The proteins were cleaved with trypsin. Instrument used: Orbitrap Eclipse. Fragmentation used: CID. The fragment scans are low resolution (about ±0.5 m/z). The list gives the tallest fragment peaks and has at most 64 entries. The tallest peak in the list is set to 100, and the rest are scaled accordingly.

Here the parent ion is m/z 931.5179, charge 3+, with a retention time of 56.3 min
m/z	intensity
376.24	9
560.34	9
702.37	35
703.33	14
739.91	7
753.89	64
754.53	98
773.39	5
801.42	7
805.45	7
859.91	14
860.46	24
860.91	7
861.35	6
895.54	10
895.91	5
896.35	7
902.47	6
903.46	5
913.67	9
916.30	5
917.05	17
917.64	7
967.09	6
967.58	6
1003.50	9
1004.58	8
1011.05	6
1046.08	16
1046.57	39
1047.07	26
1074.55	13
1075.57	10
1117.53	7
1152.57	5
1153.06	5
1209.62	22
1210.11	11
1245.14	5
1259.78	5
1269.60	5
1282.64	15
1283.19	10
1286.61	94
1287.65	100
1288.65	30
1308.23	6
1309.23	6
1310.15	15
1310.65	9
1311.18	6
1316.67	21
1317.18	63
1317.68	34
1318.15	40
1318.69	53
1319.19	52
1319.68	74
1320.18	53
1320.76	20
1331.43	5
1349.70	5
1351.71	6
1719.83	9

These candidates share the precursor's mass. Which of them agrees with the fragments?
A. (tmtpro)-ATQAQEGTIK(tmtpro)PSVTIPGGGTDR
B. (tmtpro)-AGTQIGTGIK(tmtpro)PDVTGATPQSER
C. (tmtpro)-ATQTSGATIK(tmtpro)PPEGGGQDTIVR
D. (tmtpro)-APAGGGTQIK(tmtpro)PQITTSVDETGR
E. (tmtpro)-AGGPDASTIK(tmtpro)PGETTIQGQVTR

Candidate E.

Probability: 99%
Marked peaks: 560.34 [y5] | 801.42 [y7] | 902.47 [y8] | 1003.50 [y9] | 1286.61 [y12] | 859.91 [y13^2] | 967.09 [y15^2] | 1011.05 [y16^2] | 1046.57 [y17^2] | 376.24 [b1] | 702.37 [b5] | 773.39 [b6] | 860.46 [b7] | 1074.55 [b9] | 753.89 [b10^2] | 895.54 [b13^2] | 1210.11 [b19^2] | 1310.15 [b21^2] | 1269.60 [y12-17] | 703.33 [b5 13C] | 1075.57 [b9 13C]